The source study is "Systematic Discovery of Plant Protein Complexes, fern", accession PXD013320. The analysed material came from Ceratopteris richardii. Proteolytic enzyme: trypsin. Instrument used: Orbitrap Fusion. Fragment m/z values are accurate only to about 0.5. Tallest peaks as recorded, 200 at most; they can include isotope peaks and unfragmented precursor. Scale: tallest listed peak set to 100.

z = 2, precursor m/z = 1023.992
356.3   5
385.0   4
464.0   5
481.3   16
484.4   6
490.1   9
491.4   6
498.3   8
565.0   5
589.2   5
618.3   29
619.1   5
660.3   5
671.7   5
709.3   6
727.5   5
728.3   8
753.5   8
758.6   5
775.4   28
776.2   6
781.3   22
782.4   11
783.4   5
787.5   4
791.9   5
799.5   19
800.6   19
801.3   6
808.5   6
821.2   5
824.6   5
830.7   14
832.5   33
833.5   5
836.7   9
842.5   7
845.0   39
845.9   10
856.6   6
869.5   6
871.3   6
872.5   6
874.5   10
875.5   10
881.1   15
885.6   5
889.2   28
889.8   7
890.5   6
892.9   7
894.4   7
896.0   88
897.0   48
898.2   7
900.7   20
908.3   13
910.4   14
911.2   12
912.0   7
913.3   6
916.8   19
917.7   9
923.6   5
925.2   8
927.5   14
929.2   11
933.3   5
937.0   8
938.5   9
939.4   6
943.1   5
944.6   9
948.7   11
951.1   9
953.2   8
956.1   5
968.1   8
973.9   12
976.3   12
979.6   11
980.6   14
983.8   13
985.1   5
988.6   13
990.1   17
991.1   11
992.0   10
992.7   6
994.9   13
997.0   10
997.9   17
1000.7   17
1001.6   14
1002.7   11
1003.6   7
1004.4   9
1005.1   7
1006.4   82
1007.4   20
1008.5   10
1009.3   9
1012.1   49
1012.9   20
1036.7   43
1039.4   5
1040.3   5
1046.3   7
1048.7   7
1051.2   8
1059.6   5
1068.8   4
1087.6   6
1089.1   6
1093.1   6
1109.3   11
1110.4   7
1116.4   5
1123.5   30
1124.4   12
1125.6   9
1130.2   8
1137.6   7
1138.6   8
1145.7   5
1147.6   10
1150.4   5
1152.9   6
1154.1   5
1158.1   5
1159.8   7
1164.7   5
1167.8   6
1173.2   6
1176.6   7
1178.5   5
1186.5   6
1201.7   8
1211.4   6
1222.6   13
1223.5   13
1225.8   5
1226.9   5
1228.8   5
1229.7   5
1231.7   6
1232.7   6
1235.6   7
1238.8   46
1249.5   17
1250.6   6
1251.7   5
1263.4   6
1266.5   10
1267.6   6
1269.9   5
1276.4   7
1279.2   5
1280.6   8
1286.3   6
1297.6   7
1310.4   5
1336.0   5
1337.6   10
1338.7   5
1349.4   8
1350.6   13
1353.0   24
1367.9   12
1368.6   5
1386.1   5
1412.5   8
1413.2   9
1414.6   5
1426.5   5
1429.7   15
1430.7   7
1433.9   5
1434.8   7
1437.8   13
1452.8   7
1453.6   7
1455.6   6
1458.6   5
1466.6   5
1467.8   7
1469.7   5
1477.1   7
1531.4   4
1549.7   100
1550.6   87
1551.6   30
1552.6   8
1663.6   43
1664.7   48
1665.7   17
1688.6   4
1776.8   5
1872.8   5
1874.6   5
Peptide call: GNVINPDDVVNEYGADSLR - high, 99%
Modified residues: none; Monoisotopic mass: 2045.9654 Da; Explained intensity: 31%; Cleavages seen: 12 of 18; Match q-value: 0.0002; From protein: leucine--tRNA ligase (KP509_03G067300, A0A8T2V893); Organism: Ceratopteris richardii; Neutral mass: 2045.969 Da
Fragment matches: y4 490.1 | y6 618.3 | y7 781.3 | y8 910.4 | y10 1123.5 | y11 1222.6 | y12 1337.6 | y14 1549.7 | y14^2+ 775.4 | y15 1663.6 | y15^2+ 832.5 | y16 1776.8 | y16^2+ 889.2 | y17^2+ 938.5 | b5 498.3 | b11 1137.6 | b12 1266.5 | b13 1429.7 | b18 1872.8 | b5-NH3 481.3 | b12-NH3 1249.5 | a4 356.3 | a14 1458.6 | b10-NH3 or y9-H2O 1006.4 | y6 M+1 619.1 | y7 M+1 782.4 | y10 M+1 1124.4 | b12-NH3 M+1 1250.6 | b12 M+1 1267.6 | y12 M+1 1338.7 | b13 M+1 1430.7 | y14 M+1 1550.6 | y15 M+1 1664.7